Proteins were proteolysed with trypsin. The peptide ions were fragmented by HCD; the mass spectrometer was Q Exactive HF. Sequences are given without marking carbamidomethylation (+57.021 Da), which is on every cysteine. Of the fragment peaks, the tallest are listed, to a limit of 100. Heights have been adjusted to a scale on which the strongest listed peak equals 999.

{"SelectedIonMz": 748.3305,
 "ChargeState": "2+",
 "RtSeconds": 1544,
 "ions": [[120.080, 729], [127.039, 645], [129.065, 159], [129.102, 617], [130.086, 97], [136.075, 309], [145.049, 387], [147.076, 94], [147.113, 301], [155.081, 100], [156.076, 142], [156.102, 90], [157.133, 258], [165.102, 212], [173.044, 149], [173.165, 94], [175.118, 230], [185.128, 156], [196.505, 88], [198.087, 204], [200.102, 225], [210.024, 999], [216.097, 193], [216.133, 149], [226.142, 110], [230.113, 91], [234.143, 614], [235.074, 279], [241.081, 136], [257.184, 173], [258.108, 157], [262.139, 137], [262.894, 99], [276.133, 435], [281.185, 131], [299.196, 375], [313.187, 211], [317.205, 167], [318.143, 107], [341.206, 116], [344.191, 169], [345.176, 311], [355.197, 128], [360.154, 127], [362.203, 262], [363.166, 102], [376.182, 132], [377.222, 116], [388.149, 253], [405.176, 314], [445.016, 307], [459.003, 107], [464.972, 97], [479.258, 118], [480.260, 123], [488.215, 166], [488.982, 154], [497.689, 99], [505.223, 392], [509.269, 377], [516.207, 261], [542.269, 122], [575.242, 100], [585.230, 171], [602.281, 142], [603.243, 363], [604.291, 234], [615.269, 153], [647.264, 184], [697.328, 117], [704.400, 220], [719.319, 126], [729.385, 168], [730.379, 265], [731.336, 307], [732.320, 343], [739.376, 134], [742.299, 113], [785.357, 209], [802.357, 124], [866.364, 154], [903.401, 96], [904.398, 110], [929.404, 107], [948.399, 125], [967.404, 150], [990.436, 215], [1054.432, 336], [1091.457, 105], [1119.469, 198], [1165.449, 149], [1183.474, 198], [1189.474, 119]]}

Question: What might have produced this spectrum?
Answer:
1. LAQESTM[Oxidation]DVENDK: 99%

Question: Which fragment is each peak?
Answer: y1-H2O at 129.102; y1-NH3 at 130.086; y1 at 147.113; a2 at 157.133; b2 at 185.128; y2 at 262.139; b3 at 313.187; y3 at 376.182; y4 at 505.223; y5 at 604.291; y11-H2O++ at 647.264; y6 at 719.319; y7-CH4SO at 802.357; y7 at 866.364; y8-CH4SO at 903.401; y8-CH4SO M+1 at 904.398; y8 at 967.404; y9-CH4SO at 990.436; y9 at 1054.432; y10 at 1183.474

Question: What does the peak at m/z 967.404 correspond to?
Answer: m/z 967.404, ion y8, the last 8 residues (TMDVENDK), charge 1+.

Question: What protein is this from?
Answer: Myosin-1 (Myh1, Q5SX40), residues 1068 to 1080.

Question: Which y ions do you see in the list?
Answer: y1, y2, y3, y4, y5, y6, y7, y8, y9 and y10.